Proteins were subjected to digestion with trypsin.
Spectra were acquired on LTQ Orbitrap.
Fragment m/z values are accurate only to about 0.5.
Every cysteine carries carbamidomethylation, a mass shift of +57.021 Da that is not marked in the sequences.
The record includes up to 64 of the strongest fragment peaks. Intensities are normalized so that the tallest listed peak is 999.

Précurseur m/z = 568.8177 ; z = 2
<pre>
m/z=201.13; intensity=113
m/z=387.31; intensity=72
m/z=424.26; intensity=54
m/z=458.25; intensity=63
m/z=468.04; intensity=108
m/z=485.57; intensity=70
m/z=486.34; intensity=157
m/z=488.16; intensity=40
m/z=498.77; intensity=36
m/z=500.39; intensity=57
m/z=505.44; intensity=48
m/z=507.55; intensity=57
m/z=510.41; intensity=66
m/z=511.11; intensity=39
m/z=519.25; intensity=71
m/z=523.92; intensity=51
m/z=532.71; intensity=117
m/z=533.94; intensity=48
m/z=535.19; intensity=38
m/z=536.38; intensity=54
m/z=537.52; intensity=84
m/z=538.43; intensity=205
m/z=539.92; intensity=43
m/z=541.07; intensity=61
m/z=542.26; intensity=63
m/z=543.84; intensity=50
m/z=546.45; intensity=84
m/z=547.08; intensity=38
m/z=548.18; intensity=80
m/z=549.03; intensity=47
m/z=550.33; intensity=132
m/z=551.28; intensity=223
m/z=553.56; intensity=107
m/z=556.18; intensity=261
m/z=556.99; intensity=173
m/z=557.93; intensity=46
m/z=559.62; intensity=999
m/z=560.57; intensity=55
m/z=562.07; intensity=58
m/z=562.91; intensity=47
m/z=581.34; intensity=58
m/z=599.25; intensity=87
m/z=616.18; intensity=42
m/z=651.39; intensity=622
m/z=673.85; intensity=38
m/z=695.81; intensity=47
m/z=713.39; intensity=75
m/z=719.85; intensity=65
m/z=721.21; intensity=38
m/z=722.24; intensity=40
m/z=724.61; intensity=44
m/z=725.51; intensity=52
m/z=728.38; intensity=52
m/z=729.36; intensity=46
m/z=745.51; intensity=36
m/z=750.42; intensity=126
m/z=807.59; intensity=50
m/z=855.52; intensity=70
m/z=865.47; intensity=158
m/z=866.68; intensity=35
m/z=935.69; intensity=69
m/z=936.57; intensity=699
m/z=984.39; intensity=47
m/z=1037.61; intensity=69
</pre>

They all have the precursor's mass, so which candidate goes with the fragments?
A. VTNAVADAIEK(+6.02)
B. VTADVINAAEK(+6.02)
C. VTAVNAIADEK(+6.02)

Candidate B.

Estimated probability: 0.99
Fragment assignments: 559.62 precursor-H2O(2+), 936.57 y9, 651.39 y6, 538.43 y5, 865.47 y8, 486.34 b5, 750.42 y7, 201.13 b2, 599.25 b6, 713.39 b7, 387.31 b4, 855.52 b9, 1037.61 y10, 458.25 a5, 581.34 b6-H2O, 424.26 y4